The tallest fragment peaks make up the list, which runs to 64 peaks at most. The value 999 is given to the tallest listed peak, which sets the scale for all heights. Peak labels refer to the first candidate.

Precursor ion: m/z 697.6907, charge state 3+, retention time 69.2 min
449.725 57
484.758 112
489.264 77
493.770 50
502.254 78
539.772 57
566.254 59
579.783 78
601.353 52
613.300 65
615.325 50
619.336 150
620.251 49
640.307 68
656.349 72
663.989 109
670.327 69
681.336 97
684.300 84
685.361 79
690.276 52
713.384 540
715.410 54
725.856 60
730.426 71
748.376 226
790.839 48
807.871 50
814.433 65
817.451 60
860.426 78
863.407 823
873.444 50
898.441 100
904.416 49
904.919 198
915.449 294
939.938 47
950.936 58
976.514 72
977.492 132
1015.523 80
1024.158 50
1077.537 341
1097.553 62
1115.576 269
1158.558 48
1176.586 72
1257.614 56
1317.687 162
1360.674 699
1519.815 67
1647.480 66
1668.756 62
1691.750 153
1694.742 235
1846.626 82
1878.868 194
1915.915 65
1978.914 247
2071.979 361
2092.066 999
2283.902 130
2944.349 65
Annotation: [(619.336, "y6"), (748.376, "y7"), (863.407, "y8"), (976.514, "y9"), (1077.537, "y10"), (656.349, "b6"), (713.384, "b7"), (915.449, "b8"), (1115.576, "b10"), (1360.674, "y12-H2O"), (681.336, "y12-NH3²⁺"), (898.441, "b8-NH3"), (449.725, "b8-NH3²⁺"), (1097.553, "b10-H2O")]
Top hit: KLTDPTGW[Oxidation]VTIDENTGSIK
Chance of being right: 40%

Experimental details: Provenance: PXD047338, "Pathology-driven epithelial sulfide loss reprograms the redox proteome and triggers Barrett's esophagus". Origin (species): Homo sapiens. Recorded for this sample: material: esophageal biopsy. The protease here was trypsin. Run on timsTOF Pro 2.